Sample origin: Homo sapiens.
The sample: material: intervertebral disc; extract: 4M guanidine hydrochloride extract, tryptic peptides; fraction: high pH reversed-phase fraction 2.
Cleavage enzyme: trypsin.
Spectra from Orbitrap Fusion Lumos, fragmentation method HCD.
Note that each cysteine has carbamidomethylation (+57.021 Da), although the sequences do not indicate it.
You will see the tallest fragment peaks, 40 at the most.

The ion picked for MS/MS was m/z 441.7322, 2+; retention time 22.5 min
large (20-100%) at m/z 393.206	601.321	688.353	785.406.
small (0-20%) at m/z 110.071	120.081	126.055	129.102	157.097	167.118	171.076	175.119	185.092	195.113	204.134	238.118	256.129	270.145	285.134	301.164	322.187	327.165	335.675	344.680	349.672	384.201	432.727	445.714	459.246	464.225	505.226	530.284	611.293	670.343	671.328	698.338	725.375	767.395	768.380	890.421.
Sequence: PPSAAHFR
Match probability: 99%
Other candidates: n/a
Formula: C40H59N13O10 | Monoisotopic mass: 881.4508 Da | Mass error: -1.1 ppm | Explained intensity: 91% | Bonds covered: 7 of 7 | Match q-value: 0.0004 | Species: Homo sapiens | Neutral mass: 881.450 Da
Assignments: 175.119: y1; 322.187: y2; 459.246: y3; 530.284: y4; 601.321: y5; 301.164: y5++; 688.353: y6; 344.680: y6++; 785.406: y7; 393.206: y7++; 195.113: b2; 670.343: y6-H2O; 671.328: y6-NH3; 335.675: y6-H2O++; 767.395: y7-H2O; 768.380: y7-NH3; 384.201: y7-H2O++; 167.118: a2; 432.727: precursor-H2O++; 157.097: internal PS-CO; 185.092: internal PS; 238.118: internal PSA-H2O; 256.129: internal PSA; 285.134: internal HF; 327.165: internal PSAA; 464.225: internal PSAAH; 611.293: internal PSAAHF; 110.071: imm(H); 120.081: imm(F)